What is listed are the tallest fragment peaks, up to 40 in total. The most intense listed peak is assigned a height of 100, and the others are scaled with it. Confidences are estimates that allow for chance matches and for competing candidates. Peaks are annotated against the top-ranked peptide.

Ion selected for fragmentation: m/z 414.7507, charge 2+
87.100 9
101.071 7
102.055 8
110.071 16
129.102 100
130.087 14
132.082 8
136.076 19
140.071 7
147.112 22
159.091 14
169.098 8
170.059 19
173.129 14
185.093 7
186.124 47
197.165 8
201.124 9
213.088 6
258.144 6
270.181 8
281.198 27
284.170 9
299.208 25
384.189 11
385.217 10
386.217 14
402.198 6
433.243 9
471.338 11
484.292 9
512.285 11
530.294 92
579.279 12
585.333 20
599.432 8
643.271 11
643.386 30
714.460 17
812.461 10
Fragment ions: 147.112 [y1 +K], 530.294 [y5], 186.124 [b2 +KG], 299.208 [b3 +L], 129.102 [y1-H2O], 130.087 [y1-NH3], 201.124 [y2-NH3], 512.285 [y5-H2O], 169.098 [b2-NH3], 281.198 [b3-H2O], 258.144 [internal GLS], 384.189 [internal SQPA], 101.071 [Imm-Q]
Candidate: KGLSQPAK - 40%; or GKLSQPAK - 30%
The peaks leave doubt about the order of one residue pair.

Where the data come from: Taxon: Mus musculus. Digest: trypsin. Spectra were recorded on Orbitrap Exploris 480 using HCD fragmentation.